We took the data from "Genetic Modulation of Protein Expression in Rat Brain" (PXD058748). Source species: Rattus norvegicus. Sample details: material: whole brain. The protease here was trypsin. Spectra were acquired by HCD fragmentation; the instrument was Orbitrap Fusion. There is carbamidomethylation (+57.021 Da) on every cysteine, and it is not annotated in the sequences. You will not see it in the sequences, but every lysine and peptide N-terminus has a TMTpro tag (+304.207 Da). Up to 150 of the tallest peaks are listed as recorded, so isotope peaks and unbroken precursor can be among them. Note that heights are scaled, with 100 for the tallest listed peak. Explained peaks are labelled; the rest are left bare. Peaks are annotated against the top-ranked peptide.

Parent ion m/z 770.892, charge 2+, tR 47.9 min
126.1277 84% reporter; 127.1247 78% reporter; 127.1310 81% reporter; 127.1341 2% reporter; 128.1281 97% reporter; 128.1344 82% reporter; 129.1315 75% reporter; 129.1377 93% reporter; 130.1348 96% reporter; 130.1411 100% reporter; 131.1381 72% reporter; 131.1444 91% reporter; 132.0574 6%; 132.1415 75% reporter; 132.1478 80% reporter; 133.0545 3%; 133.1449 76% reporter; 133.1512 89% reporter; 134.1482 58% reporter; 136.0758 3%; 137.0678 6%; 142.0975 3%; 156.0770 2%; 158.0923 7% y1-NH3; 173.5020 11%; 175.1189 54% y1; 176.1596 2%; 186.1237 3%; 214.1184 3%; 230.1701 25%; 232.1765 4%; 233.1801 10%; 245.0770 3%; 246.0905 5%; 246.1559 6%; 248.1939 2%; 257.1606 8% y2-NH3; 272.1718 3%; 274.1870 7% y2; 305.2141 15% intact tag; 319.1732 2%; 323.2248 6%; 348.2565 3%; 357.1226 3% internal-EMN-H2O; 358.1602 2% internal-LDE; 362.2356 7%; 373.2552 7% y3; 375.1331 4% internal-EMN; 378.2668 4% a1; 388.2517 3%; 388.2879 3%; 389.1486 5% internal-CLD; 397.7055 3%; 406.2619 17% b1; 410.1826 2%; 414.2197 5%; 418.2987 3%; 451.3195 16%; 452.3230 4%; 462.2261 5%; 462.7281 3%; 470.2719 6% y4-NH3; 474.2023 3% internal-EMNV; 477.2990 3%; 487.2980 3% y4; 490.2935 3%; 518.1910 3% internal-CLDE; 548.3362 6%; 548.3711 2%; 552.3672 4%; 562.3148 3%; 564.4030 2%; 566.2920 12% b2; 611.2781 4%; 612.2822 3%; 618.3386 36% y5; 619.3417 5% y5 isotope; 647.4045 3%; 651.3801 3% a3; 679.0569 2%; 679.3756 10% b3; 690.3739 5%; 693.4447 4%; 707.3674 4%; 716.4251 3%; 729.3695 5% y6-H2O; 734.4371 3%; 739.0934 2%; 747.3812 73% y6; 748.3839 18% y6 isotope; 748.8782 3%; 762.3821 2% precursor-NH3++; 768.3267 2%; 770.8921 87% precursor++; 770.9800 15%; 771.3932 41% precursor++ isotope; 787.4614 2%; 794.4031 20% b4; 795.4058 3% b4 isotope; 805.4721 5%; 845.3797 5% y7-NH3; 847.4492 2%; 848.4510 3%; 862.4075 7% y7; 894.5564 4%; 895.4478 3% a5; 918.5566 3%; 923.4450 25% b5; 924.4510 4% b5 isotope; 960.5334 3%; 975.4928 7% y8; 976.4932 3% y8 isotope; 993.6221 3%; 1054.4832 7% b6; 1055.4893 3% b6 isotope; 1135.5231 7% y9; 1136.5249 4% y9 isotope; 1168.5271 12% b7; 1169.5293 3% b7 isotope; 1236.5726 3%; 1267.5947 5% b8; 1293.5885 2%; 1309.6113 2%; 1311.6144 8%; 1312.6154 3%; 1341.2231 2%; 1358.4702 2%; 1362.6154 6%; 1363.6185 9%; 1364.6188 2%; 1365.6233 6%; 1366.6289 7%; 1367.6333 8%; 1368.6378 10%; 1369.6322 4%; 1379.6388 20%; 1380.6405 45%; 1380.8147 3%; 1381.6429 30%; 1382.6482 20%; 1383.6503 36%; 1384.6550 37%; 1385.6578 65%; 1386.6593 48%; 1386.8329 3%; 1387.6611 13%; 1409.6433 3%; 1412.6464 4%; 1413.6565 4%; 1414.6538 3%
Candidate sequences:
- TCLDEMNVVR (99%)
PTMs: only the fixed ones
Formula: C57[13C]7H110N16[15N]2O21S2
Monoisotopic mass: 1539.7710 Da
Intensity explained: 74%
Backbone bonds with an ion: 9 of 9
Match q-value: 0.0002
Measured neutral mass: 1539.769 Da